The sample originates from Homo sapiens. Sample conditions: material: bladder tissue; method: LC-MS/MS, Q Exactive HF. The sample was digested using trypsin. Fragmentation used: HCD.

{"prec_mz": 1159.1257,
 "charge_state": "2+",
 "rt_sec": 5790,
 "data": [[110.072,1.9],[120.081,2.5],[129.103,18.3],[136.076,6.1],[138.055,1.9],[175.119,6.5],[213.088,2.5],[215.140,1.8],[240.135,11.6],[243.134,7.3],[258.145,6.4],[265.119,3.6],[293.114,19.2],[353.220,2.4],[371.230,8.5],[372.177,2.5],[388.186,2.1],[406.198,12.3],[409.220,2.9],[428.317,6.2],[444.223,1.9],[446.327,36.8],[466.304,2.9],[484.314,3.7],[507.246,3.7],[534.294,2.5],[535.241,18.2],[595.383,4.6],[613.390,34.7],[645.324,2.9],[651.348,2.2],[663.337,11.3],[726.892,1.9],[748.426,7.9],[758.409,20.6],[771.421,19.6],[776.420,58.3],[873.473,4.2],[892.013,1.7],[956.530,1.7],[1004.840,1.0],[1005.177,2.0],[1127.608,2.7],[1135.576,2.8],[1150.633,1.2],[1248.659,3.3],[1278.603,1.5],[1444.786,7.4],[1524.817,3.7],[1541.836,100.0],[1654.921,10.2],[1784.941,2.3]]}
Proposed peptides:
- YELEKLPPVLNLQELEAYR 99%
Molecular formula: C107H169N25O32
Monoisotopic mass: 2316.2365 Da
Precursor error: +0.1 ppm
Share of listed intensity explained: 74%
Bonds covered: 11 of 18
From protein: Syndetin (VPS50, Q96JG6)
Protein's organism: Homo sapiens
Order not shown by the fragments: Y1-E2, P8-V9, N11-E14, L15-E16, A17-Y18
Fragment assignments: y1 (175.119), y3 (409.220), y5 (651.348), y9 (1135.576), y10 (1248.659), y12 (1444.786), y13 (1541.836), y13++ (771.421), y14 (1654.921), y15++ (892.013), y16++ (956.530), b2 (293.114), b3 (406.198), b4 (535.241), b5 (663.337), b6 (776.420), b7 (873.473), y13-NH3 (1524.817), b3-H2O (388.186), b5-H2O (645.324), b6-H2O (758.409), a2 (265.119), a4 (507.246), a6 (748.426), EL-CO internal (215.140), EK-H2O internal (240.135), EL internal (243.134), EK internal (258.145), LEK-H2O internal (353.220), LEK internal (371.230), ELE internal (372.177), LEKL internal (484.314), Imm-Y (136.076)